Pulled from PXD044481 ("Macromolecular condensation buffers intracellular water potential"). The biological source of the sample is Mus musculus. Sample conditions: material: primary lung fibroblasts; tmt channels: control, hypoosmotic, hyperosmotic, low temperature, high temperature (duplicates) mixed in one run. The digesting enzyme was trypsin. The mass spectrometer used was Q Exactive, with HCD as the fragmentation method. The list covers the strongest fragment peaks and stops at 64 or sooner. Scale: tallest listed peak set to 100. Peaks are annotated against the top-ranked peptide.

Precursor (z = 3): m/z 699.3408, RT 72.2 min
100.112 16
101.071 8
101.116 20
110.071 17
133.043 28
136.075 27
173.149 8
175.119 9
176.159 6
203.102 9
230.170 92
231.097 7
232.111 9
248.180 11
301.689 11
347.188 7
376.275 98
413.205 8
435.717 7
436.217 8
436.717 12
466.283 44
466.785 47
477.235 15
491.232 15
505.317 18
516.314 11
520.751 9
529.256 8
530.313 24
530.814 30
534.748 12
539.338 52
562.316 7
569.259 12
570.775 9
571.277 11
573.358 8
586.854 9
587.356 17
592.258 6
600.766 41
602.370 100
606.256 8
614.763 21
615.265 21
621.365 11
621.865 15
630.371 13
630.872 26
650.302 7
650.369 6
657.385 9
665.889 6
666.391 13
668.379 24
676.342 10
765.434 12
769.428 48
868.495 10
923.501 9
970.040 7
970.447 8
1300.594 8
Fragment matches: 101.071 = imm Q; 133.043 = imm C(cam); 136.075 = imm Y; 230.170 = tag ion; 347.188 = b3++; 376.275 = y1+; 491.232 = b5++; 516.314 = b2-NH3+; 534.748 = b6++; 539.338 = y2+; 606.256 = b7-NH3++; 614.763 = b7++; 615.265 = b7++ isotope; 650.369 = y3-H2O+; 668.379 = y3+; 676.342 = b3-NH3+; 769.428 = y4+; 868.495 = y5+
Putative IDs:
#1 (+229.16)-RFC(+57.02)C(+57.02)QSC(+57.02)VTEYK(+229.16)	confident
Formula: C83[13C]8H144N22[15N]2O26S3
Bonds covered: 8 of 11
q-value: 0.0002
Taxon: Mus musculus
Observed mass: 2095.001 Da
Stretches of unproven order: R1-C3, C4-Q5